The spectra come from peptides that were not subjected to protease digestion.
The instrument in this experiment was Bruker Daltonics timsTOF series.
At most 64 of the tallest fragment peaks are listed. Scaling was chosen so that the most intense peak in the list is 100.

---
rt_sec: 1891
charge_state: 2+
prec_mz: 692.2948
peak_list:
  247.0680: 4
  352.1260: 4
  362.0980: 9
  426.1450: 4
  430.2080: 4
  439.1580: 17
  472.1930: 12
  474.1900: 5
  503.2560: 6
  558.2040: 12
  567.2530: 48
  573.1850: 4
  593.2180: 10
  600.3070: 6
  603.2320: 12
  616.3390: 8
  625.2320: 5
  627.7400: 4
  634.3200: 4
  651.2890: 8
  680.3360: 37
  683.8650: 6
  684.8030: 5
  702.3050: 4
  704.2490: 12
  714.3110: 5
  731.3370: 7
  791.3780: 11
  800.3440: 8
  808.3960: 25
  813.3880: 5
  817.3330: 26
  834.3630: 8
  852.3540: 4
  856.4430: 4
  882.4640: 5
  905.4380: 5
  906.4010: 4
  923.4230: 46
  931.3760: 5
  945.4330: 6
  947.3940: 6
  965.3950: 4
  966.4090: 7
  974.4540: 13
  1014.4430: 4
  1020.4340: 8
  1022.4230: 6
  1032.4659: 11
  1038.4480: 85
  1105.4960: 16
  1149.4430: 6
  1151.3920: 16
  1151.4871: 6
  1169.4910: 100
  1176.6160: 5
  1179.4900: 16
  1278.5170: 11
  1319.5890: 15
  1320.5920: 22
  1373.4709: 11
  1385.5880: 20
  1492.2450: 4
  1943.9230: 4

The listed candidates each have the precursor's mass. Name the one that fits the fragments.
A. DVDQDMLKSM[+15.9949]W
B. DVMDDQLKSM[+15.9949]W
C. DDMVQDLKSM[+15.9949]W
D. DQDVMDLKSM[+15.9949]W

(B)
Totals of matched b and y ions: 10 for A, 13 for B, 11 for C and 9 for D.

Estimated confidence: very strong
Peaks accounted for: 247.0680 [int MD]; 352.1260 [y2]; 362.0980 [int MDD]; 439.1580 [y3]; 472.1930 [int DDQL]; 503.2560 [y4-CH4SO]; 567.2530 [y4]; 616.3390 [y5-CH4SO]; 680.3360 [y5]; 704.2490 [b6]; 791.3780 [y6-NH3]; 808.3960 [y6]; 817.3330 [b7]; 906.4010 [y7-NH3]; 923.4230 [y7]; 945.4330 [b8]; 974.4540 [y8-CH4SO]; 1014.4430 [b9-H2O]; 1020.4340 [y8-H2O]; 1032.4659 [b9]; 1038.4480 [y8]; 1105.4960 [y9-CH4SO]; 1151.4871 [y9-H2O]; 1169.4910 [y9]; 1179.4900 [b10]